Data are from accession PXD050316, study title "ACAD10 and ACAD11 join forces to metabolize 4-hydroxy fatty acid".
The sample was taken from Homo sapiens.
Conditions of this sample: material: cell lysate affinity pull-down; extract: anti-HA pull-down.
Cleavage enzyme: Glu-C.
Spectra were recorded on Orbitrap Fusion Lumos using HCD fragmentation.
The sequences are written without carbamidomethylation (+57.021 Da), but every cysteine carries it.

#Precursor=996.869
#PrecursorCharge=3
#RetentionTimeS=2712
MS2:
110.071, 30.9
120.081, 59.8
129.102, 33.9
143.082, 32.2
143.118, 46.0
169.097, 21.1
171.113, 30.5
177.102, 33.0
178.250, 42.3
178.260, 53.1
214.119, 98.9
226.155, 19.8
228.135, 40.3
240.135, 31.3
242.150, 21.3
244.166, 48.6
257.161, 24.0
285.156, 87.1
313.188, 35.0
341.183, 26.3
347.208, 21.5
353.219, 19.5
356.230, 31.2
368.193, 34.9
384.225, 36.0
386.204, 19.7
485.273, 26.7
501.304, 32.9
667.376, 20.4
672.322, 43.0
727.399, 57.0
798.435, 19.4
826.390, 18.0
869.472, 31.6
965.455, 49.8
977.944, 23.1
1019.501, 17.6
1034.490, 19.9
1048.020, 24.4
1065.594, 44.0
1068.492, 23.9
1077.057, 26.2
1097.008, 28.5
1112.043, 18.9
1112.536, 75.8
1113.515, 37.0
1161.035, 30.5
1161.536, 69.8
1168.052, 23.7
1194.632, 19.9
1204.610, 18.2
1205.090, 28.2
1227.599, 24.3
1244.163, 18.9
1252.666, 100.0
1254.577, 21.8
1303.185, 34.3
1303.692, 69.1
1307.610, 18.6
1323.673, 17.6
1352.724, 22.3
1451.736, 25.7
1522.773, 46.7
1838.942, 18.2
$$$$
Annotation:
501.304  y_4
727.399  y_6 +PE
798.435  y_7 +A
869.472  y_8 +A
1065.594  y_10 +PV
1194.632  y_11 +E
1323.673  y_12 +E
1451.736  y_13 +Q
1522.773  y_14 +A
1303.185  y_26^2
1352.724  y_27^2 +V
143.082  b_2 +AA
214.119  b_3 +A
285.156  b_4 +A
384.225  b_5 +V
485.273  b_6 +T
242.150  y_4-H2O^2
1244.163  y_25-NH3^2
257.161  a_4
356.230  a_5
240.135  int(PAA)
313.188  int(LAQ)
341.183  int(TPAA)
353.219  int(PAAI)
1303.692  y_26^2+i
ID: AAAAVTPAAIAAATTTLAQEEPVAAPEPKKE
Chance of being right: 99%
Mods: none
Formula: C131H218N34O45
Explained intensity: 41%
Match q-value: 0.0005
Species: Homo sapiens
Neutral mass: 2987.585 Da
Residues whose order the peaks leave open: P7-L17, P22-V23, P26-E27, P28-E31